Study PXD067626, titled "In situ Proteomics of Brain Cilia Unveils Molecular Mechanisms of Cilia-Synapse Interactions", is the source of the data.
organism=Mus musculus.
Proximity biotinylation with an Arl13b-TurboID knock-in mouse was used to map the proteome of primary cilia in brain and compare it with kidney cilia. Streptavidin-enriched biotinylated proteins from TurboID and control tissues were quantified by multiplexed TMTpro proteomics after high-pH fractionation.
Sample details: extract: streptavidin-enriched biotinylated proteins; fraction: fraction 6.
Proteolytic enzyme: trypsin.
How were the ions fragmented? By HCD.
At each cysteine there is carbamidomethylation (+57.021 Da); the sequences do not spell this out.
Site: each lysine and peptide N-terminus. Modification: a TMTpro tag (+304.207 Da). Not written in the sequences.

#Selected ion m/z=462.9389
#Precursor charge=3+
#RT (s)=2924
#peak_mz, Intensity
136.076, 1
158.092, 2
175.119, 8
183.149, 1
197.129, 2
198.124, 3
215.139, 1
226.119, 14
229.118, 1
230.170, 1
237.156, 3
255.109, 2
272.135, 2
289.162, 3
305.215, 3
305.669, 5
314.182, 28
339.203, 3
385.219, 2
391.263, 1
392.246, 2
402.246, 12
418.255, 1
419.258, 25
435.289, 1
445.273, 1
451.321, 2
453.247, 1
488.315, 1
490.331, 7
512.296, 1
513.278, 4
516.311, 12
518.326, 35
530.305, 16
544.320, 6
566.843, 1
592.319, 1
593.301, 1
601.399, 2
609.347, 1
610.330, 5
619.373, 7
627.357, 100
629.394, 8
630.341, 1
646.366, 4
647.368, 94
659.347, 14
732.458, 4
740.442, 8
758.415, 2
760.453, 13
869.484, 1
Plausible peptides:
1. NVEIPQLNR, confident, 99%
Molecular formula: C54[13C]7H104N16[15N]2O18 | Error: -0.2 ppm | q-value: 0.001 | Source protein: MMS19 nucleotide excision repair protein homolog (Mms19, Q9D071) | Location: 729-737 | Neutral mass: 1385.795 Da
Assigned peaks: 158.09 y1-NH3+ | 175.12 y1+ | 198.12 internal PQ-CO | 226.12 internal PQ | 229.12 internal VE | 272.14 y2-NH3+ | 289.16 y2+ | 305.22 cleaved tag | 305.67 y5-NH3++ | 314.18 y5++ | 339.20 internal IPQ | 385.22 y3-NH3+ | 391.26 a1+ | 402.25 y3+ | 419.26 b1+ | 453.25 internal PQLN | 490.33 a2+ | 512.30 y4-H2O+ | 513.28 y4-NH3+ | 518.33 b2+ | 530.31 y4+ | 610.33 y5-NH3+ | 619.37 a3+ | 627.36 y5+ | 630.34 b3-NH3+ | 647.37 b3+ | 732.46 a4+ | 740.44 y6+ | 760.45 b4+ | 869.48 y7+